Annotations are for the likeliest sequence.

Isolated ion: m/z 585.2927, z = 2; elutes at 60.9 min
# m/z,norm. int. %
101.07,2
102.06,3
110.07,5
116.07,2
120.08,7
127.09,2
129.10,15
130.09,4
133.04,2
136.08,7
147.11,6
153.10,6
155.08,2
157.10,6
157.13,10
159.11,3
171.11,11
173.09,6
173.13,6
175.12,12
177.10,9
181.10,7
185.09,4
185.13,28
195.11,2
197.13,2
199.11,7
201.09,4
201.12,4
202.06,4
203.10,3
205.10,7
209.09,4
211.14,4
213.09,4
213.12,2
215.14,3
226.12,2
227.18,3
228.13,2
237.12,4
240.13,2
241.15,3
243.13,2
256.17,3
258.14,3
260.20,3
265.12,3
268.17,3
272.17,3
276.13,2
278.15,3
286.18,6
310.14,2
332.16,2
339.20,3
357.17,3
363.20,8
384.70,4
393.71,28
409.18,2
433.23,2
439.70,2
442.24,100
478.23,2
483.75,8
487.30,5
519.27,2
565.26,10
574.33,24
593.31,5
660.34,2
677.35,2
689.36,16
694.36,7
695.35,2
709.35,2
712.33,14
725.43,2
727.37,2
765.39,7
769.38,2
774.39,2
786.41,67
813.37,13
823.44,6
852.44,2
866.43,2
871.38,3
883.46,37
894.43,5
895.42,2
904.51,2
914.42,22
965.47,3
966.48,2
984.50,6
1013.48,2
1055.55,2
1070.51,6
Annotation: 175.12 = y1 +R, 363.20 = y3 +TS, 478.23 = y4 +D, 565.26 = y5 +S, 712.33 = y6 +F, 813.37 = y7 +T, 914.42 = y8 +T, 1013.48 = y9 +V, 1070.51 = y10 +G, 157.10 = b2 +VG, 256.17 = b3 +V, 339.20 = b4-H2O, 129.10 = a2, 120.08 = imm F
Potential peptides:
  VGVTTFSDTSR [99%]
Calculated mass: 1168.5724 Da
Explained intensity: 17%
Backbone bonds with an ion: 9 of 10
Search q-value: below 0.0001
Order not fixed by the main ion series: T9-S10

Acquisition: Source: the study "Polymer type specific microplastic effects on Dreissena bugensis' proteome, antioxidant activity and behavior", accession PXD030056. Organism: Dreissena rostriformis bugensis. Digestive gland lysed in urea/thiourea/CHAPS buffer, sonicated, reduced, alkylated and trypsin-digested in solution; nano-LC on PepMap C18 (50 cm) with 170 min gradient; Q Exactive HF-X data-dependent acquisition, top 15. Recorded for this sample: material: digestive gland. The proteins were cleaved with trypsin. Tandem mass spectra were obtained on Q Exactive HF-X.